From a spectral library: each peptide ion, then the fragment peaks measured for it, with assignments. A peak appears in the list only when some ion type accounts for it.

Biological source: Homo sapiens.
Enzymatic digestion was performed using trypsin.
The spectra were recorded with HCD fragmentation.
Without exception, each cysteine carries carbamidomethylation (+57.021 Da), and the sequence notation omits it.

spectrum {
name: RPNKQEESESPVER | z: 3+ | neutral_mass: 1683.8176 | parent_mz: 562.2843
> 1061.483 , 23 y9
> 932.439 , 33 y8
> 803.396 , 89 y7
> 753.404 , 9 b6
> 716.363 , 42 y6
> 624.364 , 18 b5
> 607.336 , 10 b5-NH3
> 593.284 , 18 b10++
> 587.320 , 100 y5
> 584.276 , 12 b10-H2O++
> 556.613 , 98 prec-NH3+++
> 556.281 , 80 prec-H2O+++
> 549.767 , 16 b9++
> 540.761 , 8 b9-H2O++
> 500.287 , 93 y4
> 496.304 , 36 b4
> 485.244 , 17 b8++
> 476.734 , 8 b8-NH3++
> 476.239 , 12 b8-H2O++
> 441.728 , 29 b7++
> 432.723 , 13 b7-H2O++
> 403.236 , 8 y3
> 377.207 , 25 b6++
> 368.697 , 9 b6-NH3++
> 368.205 , 32 b3
> 351.179 , 10 b3-NH3
> 312.685 , 15 b5++
> 304.170 , 21 b5-NH3++
> 303.679 , 20 b5-H2O++
> 254.163 , 31 b2
> 250.647 , 26 y4++
> 217.084 , 9 internal ES
> 175.120 , 28 y1
}
Confidence: secure

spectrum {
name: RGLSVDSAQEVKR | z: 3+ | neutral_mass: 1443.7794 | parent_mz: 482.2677
> 817.448 , 24 y7
> 786.412 , 41 b8
> 730.418 , 27 y6
> 715.384 , 54 b7
> 697.368 , 46 b7-H2O
> 659.387 , 68 y5
> 628.344 , 100 b6
> 531.328 , 89 y4
> 513.315 , 46 b5
> 485.319 , 24 a5
> 476.596 , 23 prec-NH3+++
> 414.248 , 66 b4
> 409.232 , 26 y7++
> 402.283 , 39 y3
> 321.685 , 29 y5-NH3++
> 303.215 , 24 y2
> 175.119 , 94 y1
> 102.056 , 20 E immonium
> 101.072 , 52 Q immonium
}
Confidence: secure

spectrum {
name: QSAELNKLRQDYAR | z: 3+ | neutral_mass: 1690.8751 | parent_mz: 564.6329
> 782.416 , 24 y13++
> 738.899 , 42 y12++
> 703.382 , 20 y11++
> 694.872 , 13 y11-NH3++
> 638.860 , 47 y10++
> 582.318 , 36 y9++
> 573.804 , 14 y9-NH3++
> 558.962 , 53 prec-NH3+++
> 558.628 , 37 prec-H2O+++
> 525.299 , 16 y8++
> 409.219 , 55 y3
> 198.088 , 19 b2-H2O
> 175.119 , 100 y1
> 136.076 , 37 Y immonium
> 102.056 , 22 E immonium
> 101.072 , 21 a1
}
Confidence: secure